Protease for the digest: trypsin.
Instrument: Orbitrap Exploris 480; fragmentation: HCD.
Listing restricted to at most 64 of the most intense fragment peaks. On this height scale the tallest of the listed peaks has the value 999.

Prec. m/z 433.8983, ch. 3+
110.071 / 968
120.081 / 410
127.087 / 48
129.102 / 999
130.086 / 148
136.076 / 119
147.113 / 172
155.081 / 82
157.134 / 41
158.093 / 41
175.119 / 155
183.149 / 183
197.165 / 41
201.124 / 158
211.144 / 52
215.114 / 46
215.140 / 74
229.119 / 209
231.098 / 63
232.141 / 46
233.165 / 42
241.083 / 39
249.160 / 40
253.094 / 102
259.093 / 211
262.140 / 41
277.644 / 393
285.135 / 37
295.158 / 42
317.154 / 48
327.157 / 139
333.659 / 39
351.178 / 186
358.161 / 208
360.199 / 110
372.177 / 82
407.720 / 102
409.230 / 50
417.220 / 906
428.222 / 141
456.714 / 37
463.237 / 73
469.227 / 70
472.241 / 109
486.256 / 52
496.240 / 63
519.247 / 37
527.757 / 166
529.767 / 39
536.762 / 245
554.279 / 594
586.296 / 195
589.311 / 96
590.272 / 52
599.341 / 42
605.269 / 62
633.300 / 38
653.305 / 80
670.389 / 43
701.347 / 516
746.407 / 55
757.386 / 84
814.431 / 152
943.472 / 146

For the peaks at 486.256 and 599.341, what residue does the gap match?
The gap amounts to 113.085; the matching residue is leucine or isoleucine (L/I) at residue mass 113.084.

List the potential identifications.
KVEEIFHGQGR
Chance of being right: 0.99

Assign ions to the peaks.
y1+ (175.119), y2+ (232.141), y3+ (360.199), y4+ (417.220), y5+ (554.279), y5++ (277.644), y6+ (701.347), y6++ (351.178), y7+ (814.431), y7++ (407.720), y8+ (943.472), y8++ (472.241), y9++ (536.762), y10++ (586.296), b4+ (486.256), b5+ (599.341), b6+ (746.407), y1-NH3+ (158.093), y2-NH3+ (215.114), y8-H2O++ (463.237), y9-H2O++ (527.757), b2-NH3+ (211.144), b4-NH3+ (469.227), p-NH3+++ (428.222), VE-CO internal (201.124), VE internal (229.119), EE-CO internal (231.098), EE-H2O internal (241.083), EE internal (259.093), FH internal (285.135), VEE internal (358.161), EEI internal (372.177), EEIF internal (519.247), imm. H (110.071), imm. F (120.081)